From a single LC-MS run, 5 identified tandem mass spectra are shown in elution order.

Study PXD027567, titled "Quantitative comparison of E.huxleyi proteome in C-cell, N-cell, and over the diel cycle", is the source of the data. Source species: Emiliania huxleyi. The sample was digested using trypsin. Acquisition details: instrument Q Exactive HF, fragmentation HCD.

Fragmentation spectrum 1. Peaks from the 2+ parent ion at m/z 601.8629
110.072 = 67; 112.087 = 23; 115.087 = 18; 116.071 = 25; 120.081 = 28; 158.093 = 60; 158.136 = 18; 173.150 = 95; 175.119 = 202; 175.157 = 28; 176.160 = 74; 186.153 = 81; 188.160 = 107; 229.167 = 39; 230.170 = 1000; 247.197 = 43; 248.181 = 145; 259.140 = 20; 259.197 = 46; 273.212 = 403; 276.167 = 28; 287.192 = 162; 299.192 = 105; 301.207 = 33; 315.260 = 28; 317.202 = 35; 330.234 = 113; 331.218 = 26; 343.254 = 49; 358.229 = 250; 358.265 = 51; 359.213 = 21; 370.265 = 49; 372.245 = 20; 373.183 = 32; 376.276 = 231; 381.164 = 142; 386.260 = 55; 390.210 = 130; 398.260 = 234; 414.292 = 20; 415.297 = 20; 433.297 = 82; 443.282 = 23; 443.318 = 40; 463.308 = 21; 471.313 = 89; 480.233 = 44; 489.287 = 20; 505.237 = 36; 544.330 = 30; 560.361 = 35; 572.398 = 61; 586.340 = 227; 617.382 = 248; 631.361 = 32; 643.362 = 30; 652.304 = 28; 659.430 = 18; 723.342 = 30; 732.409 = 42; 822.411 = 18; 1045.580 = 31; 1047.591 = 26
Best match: (+229.16)-GALDGPSK(+229.16), 99%
Theoretical neutral mass: 1201.7072 Da
Assignments:
110.072 = 67 n/a; 112.087 = 23 n/a; 115.087 = 18 n/a; 116.071 = 25 n/a; 120.081 = 28 n/a; 158.093 = 60 n/a; 158.136 = 18 n/a; 173.150 = 95 n/a; 175.119 = 202 n/a; 175.157 = 28 n/a; 176.160 = 74 n/a; 186.153 = 81 n/a; 188.160 = 107 n/a; 229.167 = 39 n/a; 230.170 = 1000 tag ion; 247.197 = 43 n/a; 248.181 = 145 n/a; 259.140 = 20 n/a; 259.197 = 46 a1; 273.212 = 403 n/a; 276.167 = 28 n/a; 287.192 = 162 b1; 299.192 = 105 n/a; 301.207 = 33 n/a; 315.260 = 28 n/a; 317.202 = 35 n/a; 330.234 = 113 a2; 331.218 = 26 n/a; 343.254 = 49 n/a; 358.229 = 250 b2; 358.265 = 51 y1-H2O; 359.213 = 21 n/a; 370.265 = 49 n/a; 372.245 = 20 n/a; 373.183 = 32 n/a; 376.276 = 231 y1; 381.164 = 142 n/a; 386.260 = 55 n/a; 390.210 = 130 n/a; 398.260 = 234 n/a; 414.292 = 20 n/a; 415.297 = 20 n/a; 433.297 = 82 n/a; 443.282 = 23 n/a; 443.318 = 40 a3; 463.308 = 21 y2; 471.313 = 89 b3; 480.233 = 44 n/a; 489.287 = 20 n/a; 505.237 = 36 n/a; 544.330 = 30 n/a; 560.361 = 35 y3; 572.398 = 61 n/a; 586.340 = 227 b4; 617.382 = 248 y4; 631.361 = 32 n/a; 643.362 = 30 b5; 652.304 = 28 n/a; 659.430 = 18 n/a; 723.342 = 30 n/a; 732.409 = 42 y5; 822.411 = 18 n/a; 1045.580 = 31 n/a; 1047.591 = 26 n/a
Likely interfering peptide: (+229.16)-GVGTSPVK(+229.16), charge 2, m/z 601.88; its peaks: 386.260: b2, 443.282: b3, 544.330: b4, 572.398: y3, 631.361: b5, 659.430: y4

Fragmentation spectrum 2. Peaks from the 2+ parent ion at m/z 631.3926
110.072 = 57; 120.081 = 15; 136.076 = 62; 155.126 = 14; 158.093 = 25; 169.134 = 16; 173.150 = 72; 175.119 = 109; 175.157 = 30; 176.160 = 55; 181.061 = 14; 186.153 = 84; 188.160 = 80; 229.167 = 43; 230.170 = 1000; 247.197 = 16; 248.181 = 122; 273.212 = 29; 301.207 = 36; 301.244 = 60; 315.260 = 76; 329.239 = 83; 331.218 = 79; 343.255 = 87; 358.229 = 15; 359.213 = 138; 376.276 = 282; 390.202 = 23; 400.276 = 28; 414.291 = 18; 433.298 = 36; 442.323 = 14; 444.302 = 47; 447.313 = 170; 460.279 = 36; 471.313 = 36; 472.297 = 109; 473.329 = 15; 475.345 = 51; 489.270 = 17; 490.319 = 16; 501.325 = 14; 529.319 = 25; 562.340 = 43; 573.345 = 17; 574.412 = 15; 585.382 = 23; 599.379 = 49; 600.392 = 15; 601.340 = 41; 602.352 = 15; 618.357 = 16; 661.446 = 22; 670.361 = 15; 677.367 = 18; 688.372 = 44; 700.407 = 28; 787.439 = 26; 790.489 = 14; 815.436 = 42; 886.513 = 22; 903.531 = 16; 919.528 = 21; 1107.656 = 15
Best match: (+229.16)-IEESVVK(+229.16), 99%
Theoretical neutral mass: 1260.7695 Da
Protein: MPN domain-containing protein (EMIHUDRAFT_73171, R1F4L3)
Protein's organism: Emiliania huxleyi
Assignments:
110.072 = 57 n/a; 120.081 = 15 n/a; 136.076 = 62 n/a; 155.126 = 14 n/a; 158.093 = 25 n/a; 169.134 = 16 n/a; 173.150 = 72 n/a; 175.119 = 109 n/a; 175.157 = 30 n/a; 176.160 = 55 n/a; 181.061 = 14 n/a; 186.153 = 84 n/a; 188.160 = 80 n/a; 229.167 = 43 n/a; 230.170 = 1000 tag ion; 247.197 = 16 n/a; 248.181 = 122 n/a; 273.212 = 29 n/a; 301.207 = 36 n/a; 301.244 = 60 n/a; 315.260 = 76 a1; 329.239 = 83 n/a; 331.218 = 79 n/a; 343.255 = 87 b1; 358.229 = 15 n/a; 359.213 = 138 n/a; 376.276 = 282 y1; 390.202 = 23 n/a; 400.276 = 28 n/a; 414.291 = 18 n/a; 433.298 = 36 n/a; 442.323 = 14 n/a; 444.302 = 47 a2; 447.313 = 170 n/a; 460.279 = 36 n/a; 471.313 = 36 n/a; 472.297 = 109 b2; 473.329 = 15 n/a; 475.345 = 51 y2; 489.270 = 17 n/a; 490.319 = 16 n/a; 501.325 = 14 n/a; 529.319 = 25 n/a; 562.340 = 43 n/a; 573.345 = 17 a3; 574.412 = 15 y3; 585.382 = 23 n/a; 599.379 = 49 n/a; 600.392 = 15 n/a; 601.340 = 41 b3; 602.352 = 15 n/a; 618.357 = 16 n/a; 661.446 = 22 y4; 670.361 = 15 b4-H2O; 677.367 = 18 n/a; 688.372 = 44 b4; 700.407 = 28 n/a; 787.439 = 26 b5; 790.489 = 14 y5; 815.436 = 42 n/a; 886.513 = 22 b6; 903.531 = 16 n/a; 919.528 = 21 y6; 1107.656 = 15 n/a

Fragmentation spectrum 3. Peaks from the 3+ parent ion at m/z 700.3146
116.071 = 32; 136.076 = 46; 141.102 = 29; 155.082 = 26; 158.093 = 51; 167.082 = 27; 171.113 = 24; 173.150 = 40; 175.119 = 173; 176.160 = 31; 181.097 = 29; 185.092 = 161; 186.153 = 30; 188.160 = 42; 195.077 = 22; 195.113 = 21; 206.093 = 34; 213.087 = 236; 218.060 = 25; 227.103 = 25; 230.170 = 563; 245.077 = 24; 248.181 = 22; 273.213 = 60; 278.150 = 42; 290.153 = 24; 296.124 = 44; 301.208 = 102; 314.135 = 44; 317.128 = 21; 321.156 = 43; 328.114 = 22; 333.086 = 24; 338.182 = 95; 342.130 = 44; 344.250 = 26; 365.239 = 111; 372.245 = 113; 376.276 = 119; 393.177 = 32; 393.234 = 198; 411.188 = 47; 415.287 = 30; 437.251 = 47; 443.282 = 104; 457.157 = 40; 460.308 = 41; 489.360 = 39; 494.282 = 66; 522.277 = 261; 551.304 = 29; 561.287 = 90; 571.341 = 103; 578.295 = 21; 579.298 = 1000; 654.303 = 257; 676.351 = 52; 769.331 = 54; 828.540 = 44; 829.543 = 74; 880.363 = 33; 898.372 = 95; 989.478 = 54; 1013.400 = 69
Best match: (+229.16)-YEGPPTDPDEDGC(+57.02)VYR, 99%
Theoretical neutral mass: 2097.9152 Da
Assignments:
116.071 = 32 n/a; 136.076 = 46 imm Y; 141.102 = 29 n/a; 155.082 = 26 int(GP); 158.093 = 51 y1-NH3; 167.082 = 27 n/a; 171.113 = 24 n/a; 173.150 = 40 n/a; 175.119 = 173 y1; 176.160 = 31 n/a; 181.097 = 29 n/a; 185.092 = 161 int(DP-CO); 186.153 = 30 n/a; 188.160 = 42 n/a; 195.077 = 22 n/a; 195.113 = 21 int(PP); 206.093 = 34 n/a; 213.087 = 236 int(DP); 218.060 = 25 int(GC(+57.02)); 227.103 = 25 n/a; 230.170 = 563 tag ion; 245.077 = 24 int(DE); 248.181 = 22 n/a; 273.213 = 60 n/a; 278.150 = 42 n/a; 290.153 = 24 n/a; 296.124 = 44 int(PTD-H2O); 301.208 = 102 n/a; 314.135 = 44 int(PTD); 317.128 = 21 int(GC(+57.02)V); 321.156 = 43 y2-NH3; 328.114 = 22 int(DPD); 333.086 = 24 int(DGC(+57.02)); 338.182 = 95 y2; 342.130 = 44 int(PDE); 344.250 = 26 n/a; 365.239 = 111 a1; 372.245 = 113 n/a; 376.276 = 119 n/a; 393.177 = 32 n/a; 393.234 = 198 b1; 411.188 = 47 int(PPTD); 415.287 = 30 n/a; 437.251 = 47 y3; 443.282 = 104 n/a; 457.157 = 40 int(DPDE); 460.308 = 41 n/a; 489.360 = 39 n/a; 494.282 = 66 a2; 522.277 = 261 b2; 551.304 = 29 a3; 561.287 = 90 b3-H2O; 571.341 = 103 n/a; 578.295 = 21 n/a; 579.298 = 1000 b3; 654.303 = 257 y5; 676.351 = 52 b4; 769.331 = 54 y6; 828.540 = 44 n/a; 829.543 = 74 n/a; 880.363 = 33 y7-H2O; 898.372 = 95 y7; 989.478 = 54 b7; 1013.400 = 69 y8

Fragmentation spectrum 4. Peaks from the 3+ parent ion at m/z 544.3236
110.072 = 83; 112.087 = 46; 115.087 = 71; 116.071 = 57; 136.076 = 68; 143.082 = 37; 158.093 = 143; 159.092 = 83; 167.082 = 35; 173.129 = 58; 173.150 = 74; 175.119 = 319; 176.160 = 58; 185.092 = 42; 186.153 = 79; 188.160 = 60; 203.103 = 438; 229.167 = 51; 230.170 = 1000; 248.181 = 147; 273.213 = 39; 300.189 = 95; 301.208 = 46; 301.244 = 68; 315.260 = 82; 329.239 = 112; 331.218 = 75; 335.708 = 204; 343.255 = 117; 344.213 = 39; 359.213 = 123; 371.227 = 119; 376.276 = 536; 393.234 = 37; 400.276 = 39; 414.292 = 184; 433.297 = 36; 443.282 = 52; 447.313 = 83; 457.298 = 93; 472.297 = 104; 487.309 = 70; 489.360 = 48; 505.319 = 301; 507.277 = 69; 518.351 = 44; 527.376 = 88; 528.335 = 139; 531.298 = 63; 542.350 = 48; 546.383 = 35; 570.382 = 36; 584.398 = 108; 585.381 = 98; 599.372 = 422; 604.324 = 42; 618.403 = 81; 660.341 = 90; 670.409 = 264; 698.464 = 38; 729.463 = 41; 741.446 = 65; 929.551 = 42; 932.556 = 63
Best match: (+229.16)-VAGAAAAAGGSLEK(+229.16), 99%
Theoretical neutral mass: 1629.9456 Da
Protein: Dihydroxyacetone kinase (EHUX00137_LOCUS44694, A0A7S3TWI9)
Protein's organism: Emiliania huxleyi
Assignments:
110.072 = 83 n/a; 112.087 = 46 n/a; 115.087 = 71 n/a; 116.071 = 57 n/a; 136.076 = 68 n/a; 143.082 = 37 n/a; 158.093 = 143 n/a; 159.092 = 83 n/a; 167.082 = 35 n/a; 173.129 = 58 n/a; 173.150 = 74 n/a; 175.119 = 319 n/a; 176.160 = 58 n/a; 185.092 = 42 n/a; 186.153 = 79 n/a; 188.160 = 60 n/a; 203.103 = 438 n/a; 229.167 = 51 n/a; 230.170 = 1000 tag ion; 248.181 = 147 n/a; 273.213 = 39 n/a; 300.189 = 95 n/a; 301.208 = 46 n/a; 301.244 = 68 a1; 315.260 = 82 n/a; 329.239 = 112 b1; 331.218 = 75 n/a; 335.708 = 204 n/a; 343.255 = 117 n/a; 344.213 = 39 y4-H2O^2; 359.213 = 123 n/a; 371.227 = 119 n/a; 376.276 = 536 y1; 393.234 = 37 n/a; 400.276 = 39 b2; 414.292 = 184 n/a; 433.297 = 36 n/a; 443.282 = 52 n/a; 447.313 = 83 n/a; 457.298 = 93 b3; 472.297 = 104 n/a; 487.309 = 70 y2-H2O; 489.360 = 48 n/a; 505.319 = 301 y2; 507.277 = 69 n/a; 518.351 = 44 n/a; 527.376 = 88 n/a; 528.335 = 139 b4; 531.298 = 63 n/a; 542.350 = 48 n/a; 546.383 = 35 n/a; 570.382 = 36 n/a; 584.398 = 108 n/a; 585.381 = 98 n/a; 599.372 = 422 b5; 604.324 = 42 n/a; 618.403 = 81 y3; 660.341 = 90 n/a; 670.409 = 264 b6; 698.464 = 38 n/a; 729.463 = 41 n/a; 741.446 = 65 b7; 929.551 = 42 n/a; 932.556 = 63 n/a

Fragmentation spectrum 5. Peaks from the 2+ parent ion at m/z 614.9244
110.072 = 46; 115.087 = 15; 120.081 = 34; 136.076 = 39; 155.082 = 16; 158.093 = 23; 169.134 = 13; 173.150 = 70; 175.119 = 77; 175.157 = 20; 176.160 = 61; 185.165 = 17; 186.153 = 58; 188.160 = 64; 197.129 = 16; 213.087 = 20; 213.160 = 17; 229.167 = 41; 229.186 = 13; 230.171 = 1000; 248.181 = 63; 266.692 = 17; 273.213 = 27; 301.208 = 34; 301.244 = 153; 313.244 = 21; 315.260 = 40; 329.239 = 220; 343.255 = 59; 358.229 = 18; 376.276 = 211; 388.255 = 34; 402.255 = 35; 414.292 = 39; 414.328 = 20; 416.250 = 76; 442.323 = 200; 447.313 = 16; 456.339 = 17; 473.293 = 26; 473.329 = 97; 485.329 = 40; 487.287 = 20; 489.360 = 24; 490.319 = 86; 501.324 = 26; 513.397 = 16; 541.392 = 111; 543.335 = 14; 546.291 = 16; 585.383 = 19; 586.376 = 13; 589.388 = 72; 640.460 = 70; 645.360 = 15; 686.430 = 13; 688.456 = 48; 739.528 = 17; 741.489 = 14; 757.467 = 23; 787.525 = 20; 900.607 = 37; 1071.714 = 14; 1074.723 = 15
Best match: (+229.16)-VLVVVNK(+229.16), 99%
Theoretical neutral mass: 1227.8320 Da
Protein: Putative mitochondrial elongation factor (EMIHUDRAFT_453823, R1CQF0)
Protein's organism: Emiliania huxleyi
Assignments:
110.072 = 46 n/a; 115.087 = 15 n/a; 120.081 = 34 n/a; 136.076 = 39 n/a; 155.082 = 16 n/a; 158.093 = 23 n/a; 169.134 = 13 n/a; 173.150 = 70 n/a; 175.119 = 77 n/a; 175.157 = 20 n/a; 176.160 = 61 n/a; 185.165 = 17 n/a; 186.153 = 58 n/a; 188.160 = 64 n/a; 197.129 = 16 n/a; 213.087 = 20 n/a; 213.160 = 17 n/a; 229.167 = 41 n/a; 229.186 = 13 n/a; 230.171 = 1000 tag ion; 248.181 = 63 n/a; 266.692 = 17 n/a; 273.213 = 27 n/a; 301.208 = 34 n/a; 301.244 = 153 a1; 313.244 = 21 n/a; 315.260 = 40 n/a; 329.239 = 220 b1; 343.255 = 59 n/a; 358.229 = 18 n/a; 376.276 = 211 y1; 388.255 = 34 n/a; 402.255 = 35 n/a; 414.292 = 39 n/a; 414.328 = 20 a2; 416.250 = 76 n/a; 442.323 = 200 b2; 447.313 = 16 n/a; 456.339 = 17 n/a; 473.293 = 26 y2-NH3; 473.329 = 97 n/a; 485.329 = 40 n/a; 487.287 = 20 n/a; 489.360 = 24 n/a; 490.319 = 86 y2; 501.324 = 26 n/a; 513.397 = 16 a3; 541.392 = 111 b3; 543.335 = 14 n/a; 546.291 = 16 n/a; 585.383 = 19 n/a; 586.376 = 13 n/a; 589.388 = 72 y3; 640.460 = 70 b4; 645.360 = 15 n/a; 686.430 = 13 n/a; 688.456 = 48 y4; 739.528 = 17 b5; 741.489 = 14 n/a; 757.467 = 23 n/a; 787.525 = 20 y5; 900.607 = 37 y6; 1071.714 = 14 n/a; 1074.723 = 15 n/a